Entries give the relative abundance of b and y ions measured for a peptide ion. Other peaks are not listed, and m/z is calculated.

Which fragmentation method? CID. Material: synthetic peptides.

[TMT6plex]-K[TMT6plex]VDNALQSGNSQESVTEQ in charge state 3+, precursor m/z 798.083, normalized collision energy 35
276.119	3	y2
294.218	1	b1++
377.167	9	y3
401.265	1	b3++
458.287	2	b4++
476.235	2	y4
493.805	5	b5++
550.347	9	b6++
563.267	7	y5
587.428	7	b1
614.377	23	b7++
657.893	6	b8++
686.497	2	b2
692.310	5	y6
743.425	40	b10++
786.941	7	b11++
820.368	2	y7
850.970	11	b12++
907.400	5	y8
915.566	27	b4
959.008	14	b14++
986.604	2	b5
1008.542	100	b15++
1021.443	1	y9
1059.066	40	b16++
1078.465	1	y10
1099.688	1	b6
1123.587	51	b17++
1165.497	6	y11
1293.555	1	y12

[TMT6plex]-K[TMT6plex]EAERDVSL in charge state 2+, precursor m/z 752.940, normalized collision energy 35
433.229	1	y4
458.779	3	b4++
536.829	11	b5++
587.428	9	b1
589.330	15	y5
594.343	100	b6++
643.877	16	b7++
687.393	29	b8++
716.471	16	b2
718.373	2	y6
787.508	3	b3
789.410	16	y7
916.550	16	b4
918.453	7	y8
1072.651	3	b5

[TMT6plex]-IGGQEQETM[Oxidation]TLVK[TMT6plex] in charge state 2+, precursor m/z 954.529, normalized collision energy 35
343.254	26	b1
376.276	100	y1
400.276	10	b2
457.297	11	b3
475.344	50	y2
585.356	20	b4
588.428	35	y3
689.476	29	y4
714.398	63	b5
783.406	4	y12++
836.511	12	y5
842.457	31	b6
937.559	33	y6
971.500	57	b7
1066.602	14	y7
1072.547	24	b8
1194.660	31	y8
1219.583	11	b9
1320.630	13	b10
1323.703	12	y9
1433.714	32	b11
1451.761	5	y10
1508.783	7	y11
1532.783	89	b12
1565.804	45	y12

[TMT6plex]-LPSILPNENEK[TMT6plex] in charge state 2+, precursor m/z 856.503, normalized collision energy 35
343.254	38	b1
376.276	7	y1
440.307	2	b2
480.253	4	y6++
505.318	3	y2
527.339	7	b3
536.795	3	y7++
593.337	2	y8++
619.361	14	y3
636.854	1	y9++
640.423	26	b4
685.380	16	y10++
748.404	5	y4
753.507	45	b5
862.447	3	y5
959.500	100	y6
964.603	1	b7
1072.584	31	y7
1093.646	8	b8
1185.668	5	y8
1207.688	3	b9
1272.700	4	y9
1336.731	7	b10
1369.752	97	y10